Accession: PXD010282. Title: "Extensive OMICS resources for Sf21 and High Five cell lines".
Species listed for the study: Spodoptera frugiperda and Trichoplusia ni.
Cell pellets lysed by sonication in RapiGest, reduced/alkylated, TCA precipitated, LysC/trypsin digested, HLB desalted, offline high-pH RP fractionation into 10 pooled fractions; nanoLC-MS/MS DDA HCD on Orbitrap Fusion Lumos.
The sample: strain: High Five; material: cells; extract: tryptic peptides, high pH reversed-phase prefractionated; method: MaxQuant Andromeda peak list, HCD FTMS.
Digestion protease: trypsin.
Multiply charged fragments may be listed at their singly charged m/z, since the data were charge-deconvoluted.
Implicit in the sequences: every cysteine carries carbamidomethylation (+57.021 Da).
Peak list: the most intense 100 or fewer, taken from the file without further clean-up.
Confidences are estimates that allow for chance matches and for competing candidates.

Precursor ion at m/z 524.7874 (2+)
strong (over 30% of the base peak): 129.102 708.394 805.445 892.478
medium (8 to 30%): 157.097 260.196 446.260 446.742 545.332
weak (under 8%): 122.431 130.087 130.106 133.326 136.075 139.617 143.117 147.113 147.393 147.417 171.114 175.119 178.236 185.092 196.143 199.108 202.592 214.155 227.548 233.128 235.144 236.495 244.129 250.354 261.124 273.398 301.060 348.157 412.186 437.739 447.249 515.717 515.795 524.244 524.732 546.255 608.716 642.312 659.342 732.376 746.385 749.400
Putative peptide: GVSPYVGELK, 99%
Molecular formula: C48H77N11O15; Monoisotopic mass: 1047.5601 Da; Matched intensity: 85%; Cleavages seen: 7 of 9; Measured neutral mass: 1047.560 Da; Order taken from the database: G1-V2, G7-E8
Fragment matches: 129.102 -> a2 | 130.087 -> y1-NH3 | 130.106 -> a2 13C | 136.075 -> imm. Y | 147.113 -> y1 | 157.097 -> b2 | 185.092 -> int SP | 233.128 -> int PY-CO | 244.129 -> b3 | 260.196 -> y2 | 261.124 -> int PY | 348.157 -> int SPY | 437.739 -> y8-H2O++ | 446.260 -> y4 | 446.742 -> y8++ | 545.332 -> y5 | 546.255 -> int PYVGE | 659.342 -> int PYVGEL | 708.394 -> y6 | 805.445 -> y7 | 892.478 -> y8